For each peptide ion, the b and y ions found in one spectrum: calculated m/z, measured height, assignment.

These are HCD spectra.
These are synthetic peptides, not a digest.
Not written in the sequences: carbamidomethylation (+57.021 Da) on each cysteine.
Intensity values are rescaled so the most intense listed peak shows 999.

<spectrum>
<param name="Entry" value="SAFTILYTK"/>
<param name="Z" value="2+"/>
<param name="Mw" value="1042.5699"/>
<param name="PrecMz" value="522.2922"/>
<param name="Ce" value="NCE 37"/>
<mass>147.113 159.076 248.160 306.145 407.193 411.224 524.308 637.392 738.440 885.508</mass>
<rel_int>440 609 919 110 70 999 689 440 480 200</rel_int>
<ann>"y1" "b2" "y2" "b3" "b4" "y3" "y4" "y5" "y6" "y7"</ann>
</spectrum>

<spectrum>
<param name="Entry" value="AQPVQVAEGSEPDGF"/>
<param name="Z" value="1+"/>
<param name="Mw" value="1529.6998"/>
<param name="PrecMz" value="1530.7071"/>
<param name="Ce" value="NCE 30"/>
<mass>200.103 297.156 396.224 435.187 524.283 623.351 694.388 823.431 837.326 880.452 908.363 967.484 1007.432 1096.527 1331.611</mass>
<rel_int>171 92 158 999 184 355 197 105 118 105 105 66 66 92 66</rel_int>
<ann>"b2" "b3" "b4" "y4" "b5" "b6" "b7" "b8" "y8" "b9" "y9" "b10" "y10" "b11" "y13"</ann>
</spectrum>

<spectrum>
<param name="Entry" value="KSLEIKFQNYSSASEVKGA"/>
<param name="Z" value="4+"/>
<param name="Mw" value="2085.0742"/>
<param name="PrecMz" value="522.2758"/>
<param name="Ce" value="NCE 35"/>
<mass>147.076 216.134 275.171 295.661 329.218 331.179 374.240 423.758 446.907 458.261 487.787 503.282 544.809 571.345 590.314 624.323 626.340 647.342 653.334 661.352 669.856 713.372 748.384 835.416</mass>
<rel_int>151 91 999 242 91 61 878 30 30 242 121 393 393 575 878 121 121 61 121 303 61 91 182 91</rel_int>
<ann>"y2" "b2" "y3" "y6++" "b3" "y7++" "y4" "b7++" "b11+++" "b4" "b8++" "y5" "b9++" "b5" "y6" "y17+++" "b10++" "b17+++" "y18+++" "y7" "b11++" "b12++" "y8" "y9"</ann>
</spectrum>

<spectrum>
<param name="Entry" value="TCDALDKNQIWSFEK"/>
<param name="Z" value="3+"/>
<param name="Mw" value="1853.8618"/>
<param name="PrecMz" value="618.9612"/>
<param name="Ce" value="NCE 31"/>
<mass>147.113 262.086 276.155 377.113 423.224 448.150 459.703 510.256 523.732 590.311 647.825 696.335 704.367 739.886 797.399 809.419 877.414 937.478 1046.457 1051.521 1179.616 1294.643</mass>
<rel_int>190 330 130 150 140 90 30 390 40 180 170 839 280 400 999 290 200 120 40 200 40 120</rel_int>
<ann>"y1" "b2" "y2" "b3" "y3" "b4" "b8++" "y4" "b9++" "y9++" "y10++" "y5" "y11++" "y12++" "y13++" "y6" "y14++" "y7" "b9" "y8" "y9" "y10"</ann>
</spectrum>

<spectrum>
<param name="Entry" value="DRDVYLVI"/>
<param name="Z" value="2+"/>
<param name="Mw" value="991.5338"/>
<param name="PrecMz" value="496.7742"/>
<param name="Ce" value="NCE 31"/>
<mass>132.102 231.170 272.135 387.162 486.231 649.294 762.378 861.446</mass>
<rel_int>280 150 20 30 90 549 999 290</rel_int>
<ann>"y1" "y2" "b2" "b3" "b4" "b5" "b6" "b7"</ann>
</spectrum>

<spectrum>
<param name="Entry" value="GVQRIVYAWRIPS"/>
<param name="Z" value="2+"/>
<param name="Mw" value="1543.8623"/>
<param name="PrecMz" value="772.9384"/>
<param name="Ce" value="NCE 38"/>
<mass>157.097 203.103 285.156 316.187 441.257 537.298 554.341 615.349 630.864 653.409 671.891 720.417 729.404 816.473 887.510 892.468 991.536 1073.589 1104.620</mass>
<rel_int>170 749 180 100 210 120 70 999 70 130 100 70 539 230 380 360 430 200 250</rel_int>
<ann>"b2" "y2" "b3" "y3" "b4" "b9++" "b5" "b10++" "y10++" "b6" "b11++" "b12++" "y6" "b7" "b8" "y7" "y8" "b9" "y9"</ann>
</spectrum>

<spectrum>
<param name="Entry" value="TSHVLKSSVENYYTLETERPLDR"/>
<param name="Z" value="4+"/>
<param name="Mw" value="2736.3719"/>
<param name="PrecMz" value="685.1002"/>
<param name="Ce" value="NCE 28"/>
<mass>175.119 189.087 326.146 328.696 377.216 420.732 425.214 443.741 470.267 500.283 508.262 534.788 538.298 557.278 564.804 591.809 600.292 615.328 633.315 656.384 666.393 673.341 696.859 734.034 753.425 771.729 778.391 804.752 835.413 840.457 850.438 899.934 926.460 939.526 949.468 992.984 1036.500 1041.505 1068.568 1100.548 1157.090 1182.611</mass>
<rel_int>180 50 180 30 10 40 140 70 50 30 70 120 110 10 110 70 20 529 20 10 20 80 999 100 20 110 390 110 470 10 110 290 20 10 50 60 140 90 30 30 10 20</rel_int>
<ann>"y1" "b2" "b3" "y5++" "b7++" "b8++" "b4" "y7++" "b9++" "y4" "y8++" "b10++" "b5" "y13+++" "y9++" "b11++" "y14+++" "y10++" "y15+++" "y5" "b6" "b12++" "y11++" "y18+++" "b7" "y19+++" "y12++" "y20+++" "y13++" "b8" "y21+++" "y14++" "b16++" "b9" "y15++" "y16++" "y17++" "b18++" "b10" "y18++" "y19++" "b11"</ann>
</spectrum>

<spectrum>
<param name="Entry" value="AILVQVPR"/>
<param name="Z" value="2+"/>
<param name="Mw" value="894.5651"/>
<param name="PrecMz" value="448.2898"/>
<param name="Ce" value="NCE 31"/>
<mass>175.119 185.128 250.153 272.172 298.213 299.687 356.229 371.240 397.281 499.299 598.367 711.451</mass>
<rel_int>40 420 10 130 160 30 10 140 10 629 609 999</rel_int>
<ann>"y1" "b2" "y4++" "y2" "b3" "y5++" "y6++" "y3" "b4" "y4" "y5" "y6"</ann>
</spectrum>

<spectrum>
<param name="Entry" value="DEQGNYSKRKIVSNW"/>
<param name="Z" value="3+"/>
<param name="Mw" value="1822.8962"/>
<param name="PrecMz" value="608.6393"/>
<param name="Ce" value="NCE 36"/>
<mass>205.097 245.077 319.140 373.135 406.172 430.157 505.241 544.200 559.327 603.797 640.859 660.339 697.881 709.873 726.391 746.420 753.389 790.421 810.410 902.521 1030.616 1117.648 1280.711</mass>
<rel_int>709 999 210 130 80 60 30 30 60 70 80 80 80 110 659 20 150 340 180 50 60 50 20</rel_int>
<ann>"y1" "b2" "y2" "b3" "y3" "b4" "y4" "b5" "y9++" "b10++" "y10++" "b11++" "y11++" "b12++" "y12++" "y6" "b13++" "y13++" "b14++" "y7" "y8" "y9" "y10"</ann>
</spectrum>

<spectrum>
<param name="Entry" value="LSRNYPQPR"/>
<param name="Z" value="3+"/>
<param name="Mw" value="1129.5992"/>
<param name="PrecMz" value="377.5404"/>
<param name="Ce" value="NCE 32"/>
<mass>136.589 175.119 201.123 236.137 249.145 272.172 317.669 357.224 400.230 430.225 465.749 471.267 497.283 509.265 634.331 660.346 774.389</mass>
<rel_int>30 480 20 10 160 999 30 130 240 30 80 370 949 969 320 50 70</rel_int>
<ann>"y2++" "y1" "b2" "b4++" "y4++" "y2" "b5++" "b3" "y3" "b7++" "y7++" "b4" "y4" "y8++" "b5" "y5" "y6"</ann>
</spectrum>

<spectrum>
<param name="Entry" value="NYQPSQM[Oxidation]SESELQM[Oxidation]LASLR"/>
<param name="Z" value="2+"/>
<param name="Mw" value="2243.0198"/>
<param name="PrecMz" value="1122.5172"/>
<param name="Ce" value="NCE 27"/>
<mass>175.119 278.114 288.203 375.235 406.172 446.272 559.356 706.392 827.892 834.450 865.351 919.935 947.534 983.964 1076.577 1163.609 1292.651 1379.683 1526.719 1654.777 1741.810 1838.862</mass>
<rel_int>50 90 40 170 230 120 50 70 20 110 30 999 70 120 40 120 50 100 80 30 30 210</rel_int>
<ann>"y1" "b2" "y2" "y3" "b3" "y4" "y5" "y6" "y14++" "y7" "b7" "y16++" "y8" "y17++" "y9" "y10" "y11" "y12" "y13" "y14" "y15" "y16"</ann>
</spectrum>